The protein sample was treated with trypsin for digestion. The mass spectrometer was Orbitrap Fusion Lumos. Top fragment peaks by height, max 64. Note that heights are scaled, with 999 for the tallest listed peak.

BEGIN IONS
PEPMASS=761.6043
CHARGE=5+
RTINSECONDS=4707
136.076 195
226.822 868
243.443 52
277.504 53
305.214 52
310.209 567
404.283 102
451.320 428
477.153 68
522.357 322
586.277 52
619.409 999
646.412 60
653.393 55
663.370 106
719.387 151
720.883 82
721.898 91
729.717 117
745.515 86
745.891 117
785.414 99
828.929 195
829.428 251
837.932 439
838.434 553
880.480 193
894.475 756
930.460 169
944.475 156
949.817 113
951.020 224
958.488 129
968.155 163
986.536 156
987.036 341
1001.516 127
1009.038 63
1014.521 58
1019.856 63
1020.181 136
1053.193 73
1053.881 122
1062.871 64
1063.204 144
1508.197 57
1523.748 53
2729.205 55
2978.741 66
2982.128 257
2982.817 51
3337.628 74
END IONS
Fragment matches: 136.076 is imm. Y | 305.214 is intact tag | 310.209 is y3^2+ | 404.283 is b1 | 451.320 is y1 | 522.357 is y2 | 619.409 is y3 | 646.412 is b3 | 663.370 is y10^2+ | 720.883 is y11^2+ | 745.891 is b11^2+ | 785.414 is b12-H2O^2+ | 828.929 is b13-H2O^2+ | 829.428 is b13-NH3^2+ | 837.932 is b13^2+ | 838.434 is b13^2+ 13C | 894.475 is b14^2+ | 951.020 is b15^2+ | 986.536 is b16^2+ | 987.036 is b16^2+ 13C | 1009.038 is y16^2+
Candidate sequences:
- (tmtpro)-VLENAEGDRTTPSIIAYTQDGETLVGQPAK(tmtpro) with a sodium ion in place of a proton (+21.982 Da) (unlocalised) (confidence 40%)
Measured neutral mass: 3802.985 Da